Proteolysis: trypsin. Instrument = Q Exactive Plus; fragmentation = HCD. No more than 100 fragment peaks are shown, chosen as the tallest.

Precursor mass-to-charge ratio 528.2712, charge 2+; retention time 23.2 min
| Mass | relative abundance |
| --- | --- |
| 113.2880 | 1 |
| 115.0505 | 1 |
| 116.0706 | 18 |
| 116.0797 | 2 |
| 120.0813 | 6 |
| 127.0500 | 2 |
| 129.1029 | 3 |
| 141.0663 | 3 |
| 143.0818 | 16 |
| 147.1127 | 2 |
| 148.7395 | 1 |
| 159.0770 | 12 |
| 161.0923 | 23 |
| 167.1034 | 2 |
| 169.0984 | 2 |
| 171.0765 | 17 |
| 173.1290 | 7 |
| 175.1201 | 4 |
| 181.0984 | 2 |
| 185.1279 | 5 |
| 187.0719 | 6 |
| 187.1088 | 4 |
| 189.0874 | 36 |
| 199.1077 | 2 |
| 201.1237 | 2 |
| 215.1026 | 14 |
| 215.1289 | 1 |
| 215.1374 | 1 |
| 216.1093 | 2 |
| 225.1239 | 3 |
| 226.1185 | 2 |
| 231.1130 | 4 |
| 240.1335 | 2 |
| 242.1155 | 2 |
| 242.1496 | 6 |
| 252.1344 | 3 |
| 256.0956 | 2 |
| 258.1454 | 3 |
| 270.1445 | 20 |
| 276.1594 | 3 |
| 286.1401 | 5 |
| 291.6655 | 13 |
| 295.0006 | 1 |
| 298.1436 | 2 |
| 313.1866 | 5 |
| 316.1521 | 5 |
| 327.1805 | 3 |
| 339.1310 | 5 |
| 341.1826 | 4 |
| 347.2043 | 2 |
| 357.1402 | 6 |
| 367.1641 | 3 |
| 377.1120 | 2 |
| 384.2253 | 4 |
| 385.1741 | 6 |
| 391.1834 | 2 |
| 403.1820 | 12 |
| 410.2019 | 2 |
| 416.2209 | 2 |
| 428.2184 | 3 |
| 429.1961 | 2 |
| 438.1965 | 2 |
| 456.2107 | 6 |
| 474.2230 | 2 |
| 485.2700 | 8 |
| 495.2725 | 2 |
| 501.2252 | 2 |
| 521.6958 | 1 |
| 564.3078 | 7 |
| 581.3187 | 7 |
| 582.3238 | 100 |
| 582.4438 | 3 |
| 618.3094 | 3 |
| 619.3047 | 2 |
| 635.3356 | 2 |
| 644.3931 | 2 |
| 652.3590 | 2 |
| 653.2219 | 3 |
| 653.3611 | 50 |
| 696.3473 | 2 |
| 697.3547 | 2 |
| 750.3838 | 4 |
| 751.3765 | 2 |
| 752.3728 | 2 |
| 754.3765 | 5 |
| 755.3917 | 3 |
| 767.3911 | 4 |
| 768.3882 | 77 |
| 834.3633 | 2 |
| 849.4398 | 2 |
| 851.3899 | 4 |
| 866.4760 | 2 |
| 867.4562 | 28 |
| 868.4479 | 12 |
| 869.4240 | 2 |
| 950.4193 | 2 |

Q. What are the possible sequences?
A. STVDAPTAAGR[Label:13C(6)15N(4)]
Match probability: 99%

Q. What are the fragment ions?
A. 143.0818 (AA internal), 159.0770 (DA-CO internal), 161.0923 (a(2)), 169.0984 (AP internal), 171.0765 (b(2)-H2O), 173.1290 (TV-CO internal), 181.0984 (PT-H2O internal), 185.1279 (y(1)), 187.0719 (DA internal), 187.1088 (VD-CO internal), 189.0874 (b(2)), 199.1077 (PT internal), 201.1237 (TV internal), 215.1026 (VD internal), 225.1239 (y(2)-NH3), 242.1496 (y(2)), 270.1445 (b(3)-H2O), 286.1401 (VDA internal), 291.6655 (y(6)^2+), 313.1866 (y(3)), 316.1521 (TVD internal), 327.1805 (y(7)^2+), 341.1826 (APTA internal), 384.2253 (y(4)), 385.1741 (b(4)-H2O), 403.1820 (b(4)), 456.2107 (b(5)-H2O), 474.2230 (b(5)), 485.2700 (y(5)), 564.3078 (y(6)-H2O), 582.3238 (y(6)), 653.3611 (y(7)), 750.3838 (y(8)-H2O), 768.3882 (y(8)), 849.4398 (y(9)-H2O), 867.4562 (y(9))

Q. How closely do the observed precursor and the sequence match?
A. The calculated value is m/z 528.2714, and the resulting error is -0.4 ppm.